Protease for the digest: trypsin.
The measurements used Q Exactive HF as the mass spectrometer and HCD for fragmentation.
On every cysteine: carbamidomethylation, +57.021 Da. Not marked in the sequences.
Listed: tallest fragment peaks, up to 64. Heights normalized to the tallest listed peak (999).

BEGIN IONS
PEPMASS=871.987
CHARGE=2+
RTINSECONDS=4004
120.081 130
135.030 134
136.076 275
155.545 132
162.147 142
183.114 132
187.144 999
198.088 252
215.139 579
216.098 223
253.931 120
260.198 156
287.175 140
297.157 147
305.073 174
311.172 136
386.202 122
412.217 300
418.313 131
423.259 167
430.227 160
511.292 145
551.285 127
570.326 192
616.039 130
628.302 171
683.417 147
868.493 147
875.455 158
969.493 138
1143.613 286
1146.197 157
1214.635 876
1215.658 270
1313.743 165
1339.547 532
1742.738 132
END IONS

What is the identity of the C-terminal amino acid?
Residue: lysine (K).

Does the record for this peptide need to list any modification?
Negative.

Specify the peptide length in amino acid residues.
It contains 15 residues.

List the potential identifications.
{"TINTVAFQNAIFYLK": "90%"}

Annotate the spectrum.
mz,ion
187.144,a2
1214.635,y10
215.139,b2
412.217,b4-18
1143.613,y9
136.076,Y immonium
198.088,int NT-18
216.098,int NT
570.326,y4
423.259,y3
1313.743,y11
430.227,b4
875.455,b8
260.198,y2
868.493,y7
683.417,y5
511.292,b5-18
311.172,b3-18
120.081,F immonium
386.202,int NTVA

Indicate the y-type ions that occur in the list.
y2, y3, y4, y5, y7, y9, y10 and y11.